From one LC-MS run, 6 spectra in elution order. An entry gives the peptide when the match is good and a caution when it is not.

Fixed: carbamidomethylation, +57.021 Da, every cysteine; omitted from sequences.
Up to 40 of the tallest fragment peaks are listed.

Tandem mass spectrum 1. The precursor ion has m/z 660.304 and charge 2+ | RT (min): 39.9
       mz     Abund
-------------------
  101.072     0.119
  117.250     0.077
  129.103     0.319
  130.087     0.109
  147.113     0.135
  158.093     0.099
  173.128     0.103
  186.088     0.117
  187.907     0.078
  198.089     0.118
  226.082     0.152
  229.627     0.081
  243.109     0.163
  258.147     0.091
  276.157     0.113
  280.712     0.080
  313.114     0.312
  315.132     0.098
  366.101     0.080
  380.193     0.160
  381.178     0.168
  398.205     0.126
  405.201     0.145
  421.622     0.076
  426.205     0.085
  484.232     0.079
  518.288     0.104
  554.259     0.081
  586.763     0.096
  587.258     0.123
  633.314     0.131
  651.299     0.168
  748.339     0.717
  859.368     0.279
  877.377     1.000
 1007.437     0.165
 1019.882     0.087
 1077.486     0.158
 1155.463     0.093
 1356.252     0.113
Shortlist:
#1 QNSIEN(deam)DIEEK	99%
Peak annotations:
* 147.113 = y1
* 276.157 = y2
* 405.201 = y3
* 518.288 = y4
* 633.314 = y5
* 748.339 = y6
* 877.377 = y7
* 1077.486 = y9
* 243.109 = b2
* 129.103 = y1-H2O
* 130.087 = y1-NH3
* 258.147 = y2-H2O
* 859.368 = y7-H2O
* 587.258 = y10-H2O++
* 226.082 = b2-NH3
* 313.114 = b3-NH3
* 426.205 = b4-NH3
* 554.259 = b5-H2O
* 1155.463 = b10-H2O
* 101.072 = a1
* 651.299 = prec-H2O++

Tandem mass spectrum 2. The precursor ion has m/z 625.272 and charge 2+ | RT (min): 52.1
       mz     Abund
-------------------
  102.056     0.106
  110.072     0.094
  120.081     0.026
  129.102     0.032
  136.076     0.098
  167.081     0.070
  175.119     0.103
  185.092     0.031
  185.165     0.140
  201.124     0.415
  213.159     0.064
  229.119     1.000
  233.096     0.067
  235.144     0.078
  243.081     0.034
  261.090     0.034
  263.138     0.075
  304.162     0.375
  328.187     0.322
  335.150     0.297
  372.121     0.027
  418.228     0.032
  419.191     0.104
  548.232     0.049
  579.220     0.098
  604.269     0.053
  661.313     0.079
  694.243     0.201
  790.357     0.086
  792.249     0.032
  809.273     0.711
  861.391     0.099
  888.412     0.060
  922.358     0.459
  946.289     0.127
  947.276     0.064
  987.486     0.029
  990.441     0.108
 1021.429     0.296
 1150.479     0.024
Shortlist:
#1 VEVLN(deam)DEDCR	99%
Peak annotations:
* 175.119 = y1
* 335.150 = y2
* 579.220 = y4
* 694.243 = y5
* 809.273 = y6
* 922.358 = y7
* 1021.429 = y8
* 1150.479 = y9
* 229.119 = b2
* 328.187 = b3
* 792.249 = y6-NH3
* 201.124 = a2
* 185.165 = internal VL-CO
* 213.159 = internal VL
* 102.056 = imm E

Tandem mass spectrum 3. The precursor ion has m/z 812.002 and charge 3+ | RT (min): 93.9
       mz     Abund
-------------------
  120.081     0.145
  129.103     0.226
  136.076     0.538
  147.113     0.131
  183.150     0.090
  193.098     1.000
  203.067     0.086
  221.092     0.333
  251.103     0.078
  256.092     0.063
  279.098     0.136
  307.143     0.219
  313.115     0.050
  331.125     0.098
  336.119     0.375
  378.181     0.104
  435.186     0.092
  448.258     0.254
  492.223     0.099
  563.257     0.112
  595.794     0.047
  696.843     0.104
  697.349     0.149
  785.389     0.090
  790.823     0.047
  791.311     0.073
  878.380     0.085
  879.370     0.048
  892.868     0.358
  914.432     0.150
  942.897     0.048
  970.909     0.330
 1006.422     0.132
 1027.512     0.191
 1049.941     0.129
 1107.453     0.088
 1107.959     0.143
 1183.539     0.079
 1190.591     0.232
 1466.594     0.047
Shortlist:
#1 GYDSAGVGFDGGN(deam)DKDWEANACK	99%
Peak annotations:
* 147.113 = y1
* 307.143 = y2
* 378.181 = y3
* 492.223 = y4
* 563.257 = y5
* 878.380 = y7
* 790.823 = y14++
* 892.868 = y16++
* 970.909 = y18++
* 1006.422 = y19++
* 1049.941 = y20++
* 1107.453 = y21++
* 221.092 = b2
* 336.119 = b3
* 129.103 = y1-H2O
* 193.098 = a2
* 203.067 = internal DS
* 251.103 = internal YD-CO
* 279.098 = internal YD
* 331.125 = internal DSAG
* 120.081 = imm F
* 136.076 = imm Y
* 1107.959 = y21++ 13C

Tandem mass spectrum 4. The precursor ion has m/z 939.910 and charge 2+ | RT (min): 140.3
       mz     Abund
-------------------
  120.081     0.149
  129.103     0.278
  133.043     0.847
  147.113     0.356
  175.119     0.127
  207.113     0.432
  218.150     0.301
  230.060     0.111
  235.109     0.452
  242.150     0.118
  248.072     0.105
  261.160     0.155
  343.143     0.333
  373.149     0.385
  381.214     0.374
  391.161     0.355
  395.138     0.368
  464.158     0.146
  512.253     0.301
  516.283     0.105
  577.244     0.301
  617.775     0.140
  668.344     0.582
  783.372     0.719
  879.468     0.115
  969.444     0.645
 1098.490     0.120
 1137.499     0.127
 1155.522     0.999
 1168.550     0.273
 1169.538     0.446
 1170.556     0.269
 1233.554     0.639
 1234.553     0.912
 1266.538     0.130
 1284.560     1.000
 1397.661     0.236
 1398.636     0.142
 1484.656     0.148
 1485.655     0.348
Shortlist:
#1 SFCSIEGEWN(deam)GVMYAK	99%
Peak annotations:
* 147.113 = y1
* 218.150 = y2
* 381.214 = y3
* 512.253 = y4
* 668.344 = y6
* 783.372 = y7
* 969.444 = y8
* 1098.490 = y9
* 1155.522 = y10
* 1284.560 = y11
* 235.109 = b2
* 395.138 = b3
* 129.103 = y1-H2O
* 1137.499 = y10-H2O
* 1266.538 = y11-H2O
* 464.158 = b4-H2O
* 577.244 = b5-H2O
* 207.113 = a2
* 230.060 = internal CS-H2O
* 248.072 = internal CS
* 373.149 = internal GEW
* 120.081 = imm F
* 133.043 = imm C(cam)

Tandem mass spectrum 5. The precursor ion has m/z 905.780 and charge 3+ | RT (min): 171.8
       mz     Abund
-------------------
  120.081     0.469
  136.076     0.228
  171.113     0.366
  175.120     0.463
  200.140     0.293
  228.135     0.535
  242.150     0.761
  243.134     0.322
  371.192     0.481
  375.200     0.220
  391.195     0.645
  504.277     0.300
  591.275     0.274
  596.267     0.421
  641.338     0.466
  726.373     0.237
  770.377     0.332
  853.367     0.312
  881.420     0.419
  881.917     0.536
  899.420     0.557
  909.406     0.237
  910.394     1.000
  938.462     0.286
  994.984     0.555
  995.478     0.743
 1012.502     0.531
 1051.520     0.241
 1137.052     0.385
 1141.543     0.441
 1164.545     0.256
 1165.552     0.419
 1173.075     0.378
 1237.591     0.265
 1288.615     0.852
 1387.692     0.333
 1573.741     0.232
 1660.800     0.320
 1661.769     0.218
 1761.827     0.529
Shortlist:
#1 AGIEAGNINITSGEVFEIEEHISER isolated at M+1	70%
#2 AGIEAGN(deam)INITSGEVFEIEEHISER	15%
Peak annotations, taking the likeliest candidate:
* 175.120 = y1
* 391.195 = y3
* 504.277 = y4
* 641.338 = y5
* 770.377 = y6
* 899.420 = y7
* 1012.502 = y8
* 1141.543 = y9
* 1288.615 = y10
* 1387.692 = y11
* 1573.741 = y13
* 1660.800 = y14
* 1761.827 = y15
* 881.420 = y15++
* 994.984 = y17++
* 1051.520 = y18++
* 1137.052 = y20++
* 242.150 = b3
* 371.192 = b4
* 726.373 = b8
* 995.478 = y8-NH3
* 596.267 = b7-NH3
* 171.113 = internal GI
* 200.140 = internal NI-CO
* 228.135 = internal NI
* 243.134 = internal IE
* 120.081 = imm F
* 881.917 = y15++ 13C

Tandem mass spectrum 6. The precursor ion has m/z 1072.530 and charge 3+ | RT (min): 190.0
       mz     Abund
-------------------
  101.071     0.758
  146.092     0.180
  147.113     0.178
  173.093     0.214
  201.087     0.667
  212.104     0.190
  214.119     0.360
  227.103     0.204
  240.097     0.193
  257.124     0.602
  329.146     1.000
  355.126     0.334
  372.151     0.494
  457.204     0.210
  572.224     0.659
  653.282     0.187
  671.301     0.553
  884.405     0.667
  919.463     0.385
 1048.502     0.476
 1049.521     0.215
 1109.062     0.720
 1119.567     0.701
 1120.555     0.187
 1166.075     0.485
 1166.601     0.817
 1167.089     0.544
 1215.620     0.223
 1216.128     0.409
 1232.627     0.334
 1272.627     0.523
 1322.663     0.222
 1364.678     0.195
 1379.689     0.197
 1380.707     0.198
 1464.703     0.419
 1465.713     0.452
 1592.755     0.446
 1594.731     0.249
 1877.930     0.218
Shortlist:
#1 AEQQDVNVNPEITALQTMLAECQENLKK isolated at M+1	90%
Peak annotations:
* 147.113 = y1
* 919.463 = y7
* 1048.502 = y8
* 1119.567 = y9
* 1232.627 = y10
* 1464.703 = y12
* 1592.755 = y13
* 1877.930 = y16
* 1109.062 = y19++
* 1166.075 = y20++
* 1215.620 = y21++
* 1272.627 = y22++
* 1379.689 = y24++
* 201.087 = b2
* 329.146 = b3
* 457.204 = b4
* 572.224 = b5
* 671.301 = b6
* 884.405 = b8
* 653.282 = b6-H2O
* 173.093 = a2
* 212.104 = internal NP
* 214.119 = internal VN
* 227.103 = internal PE
* 257.124 = internal QQ
* 372.151 = internal QQD
* 101.071 = imm Q
* 1216.128 = y21++ 13C
* 1465.713 = y12 13C

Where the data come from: organism=Homo sapiens. Conditions of this sample: material: cell line. Digestion: trypsin. The data were collected using HCD fragmentation.